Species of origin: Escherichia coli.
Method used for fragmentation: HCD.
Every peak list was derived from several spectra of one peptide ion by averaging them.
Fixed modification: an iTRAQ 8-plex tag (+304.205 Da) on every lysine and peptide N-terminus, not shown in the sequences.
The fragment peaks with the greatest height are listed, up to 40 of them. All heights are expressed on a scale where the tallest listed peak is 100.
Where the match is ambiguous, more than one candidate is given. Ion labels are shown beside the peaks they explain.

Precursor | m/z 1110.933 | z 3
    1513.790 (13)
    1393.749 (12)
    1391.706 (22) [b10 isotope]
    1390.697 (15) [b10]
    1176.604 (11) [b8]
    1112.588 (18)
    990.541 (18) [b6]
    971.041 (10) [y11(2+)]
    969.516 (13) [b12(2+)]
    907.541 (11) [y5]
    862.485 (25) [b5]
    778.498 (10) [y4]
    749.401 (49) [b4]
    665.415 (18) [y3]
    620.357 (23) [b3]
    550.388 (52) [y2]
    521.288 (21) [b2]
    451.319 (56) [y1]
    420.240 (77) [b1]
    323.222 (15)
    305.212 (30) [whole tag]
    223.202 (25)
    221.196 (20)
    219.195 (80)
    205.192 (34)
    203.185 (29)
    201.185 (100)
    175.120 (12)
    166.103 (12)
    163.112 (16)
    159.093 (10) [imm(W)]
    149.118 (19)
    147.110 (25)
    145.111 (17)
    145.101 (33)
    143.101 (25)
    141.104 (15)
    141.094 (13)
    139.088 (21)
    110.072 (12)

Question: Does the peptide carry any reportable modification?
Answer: No modifications to list.

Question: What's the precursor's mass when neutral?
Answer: Evaluating 3 × (m/z − 1.00728) gives 3329.777 Da.

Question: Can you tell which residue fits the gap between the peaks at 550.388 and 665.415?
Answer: The two peaks differ by 115.027; this matches aspartate (D), residue mass 115.027.

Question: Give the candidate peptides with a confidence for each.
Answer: DTVEIQGEVDKDWNSVEIDVK - near certain

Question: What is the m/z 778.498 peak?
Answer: That's y4 at m/z 778.498, in other words the last 4 residues (IDVK), charge 1+.

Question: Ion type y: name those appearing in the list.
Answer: y1, y2, y3, y4, y5 and y11.

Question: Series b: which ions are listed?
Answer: b1, b2, b3, b4, b5, b6, b8, b10 and b12.